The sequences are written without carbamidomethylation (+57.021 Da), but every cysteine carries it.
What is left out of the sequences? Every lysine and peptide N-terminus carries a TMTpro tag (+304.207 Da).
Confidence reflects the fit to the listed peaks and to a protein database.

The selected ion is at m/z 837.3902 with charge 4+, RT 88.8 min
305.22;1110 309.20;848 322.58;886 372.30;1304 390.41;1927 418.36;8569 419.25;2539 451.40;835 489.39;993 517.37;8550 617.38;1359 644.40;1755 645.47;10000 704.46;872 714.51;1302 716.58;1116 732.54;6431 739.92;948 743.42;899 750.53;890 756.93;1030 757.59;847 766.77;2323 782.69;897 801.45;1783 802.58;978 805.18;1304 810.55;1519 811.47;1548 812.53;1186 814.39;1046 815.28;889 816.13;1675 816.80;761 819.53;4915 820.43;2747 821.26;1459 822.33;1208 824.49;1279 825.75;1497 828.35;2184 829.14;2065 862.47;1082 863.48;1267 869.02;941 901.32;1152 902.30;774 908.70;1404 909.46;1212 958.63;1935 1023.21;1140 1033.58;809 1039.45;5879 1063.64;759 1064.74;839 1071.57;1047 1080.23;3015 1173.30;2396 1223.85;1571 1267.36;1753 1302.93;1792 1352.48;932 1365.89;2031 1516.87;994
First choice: NPQVASTWNEVNSHSNAQCVSN[Deamidated]NRDGR, 60%; alternatively NPQVASTWNEVNSHSN[Deamidated]AQCVSNNRDGR, 20%; alternatively NPQVASTWNEVN[Deamidated]SHSNAQCVSNNRDGR, 5%
Localization is not certain.
Annotated peaks (first sequence): y5 at 617.38, b3 at 644.40, y6 at 732.54, y13++ at 739.92, b4 at 743.42, y20+++ at 782.69, y7-H2O at 801.45, y7-H2O isotope at 802.58, y7 at 819.53, y7 isotope at 820.43, y23+++ at 869.02, y17++ at 958.63, y18++ at 1023.21, b25+++ at 1039.45, y19++ at 1080.23, y20++ at 1173.30, y21++ at 1223.85, y22++ at 1267.36, y23++ or b9 at 1302.93, y24++ at 1352.48, b22++ at 1365.89

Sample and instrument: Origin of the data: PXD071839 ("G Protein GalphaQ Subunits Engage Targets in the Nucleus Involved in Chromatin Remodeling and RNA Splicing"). The sample under study is from Homo sapiens. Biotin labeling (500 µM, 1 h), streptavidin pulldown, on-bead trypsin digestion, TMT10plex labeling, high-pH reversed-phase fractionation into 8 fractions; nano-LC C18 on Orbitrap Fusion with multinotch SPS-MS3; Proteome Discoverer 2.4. Sample conditions: strain: HEK293A; material: cells; extract: streptavidin pulldown of biotinylated proteins; multiplexed conditions: Galphaq(Q209L)-TurboID, Galphaq(wild type)-TurboID, TurboID-CaaX control. Protease: trypsin. MS2 spectra: CID, acquired on Orbitrap Fusion. Fragment masses are of low resolution, good to about 0.5 m/z.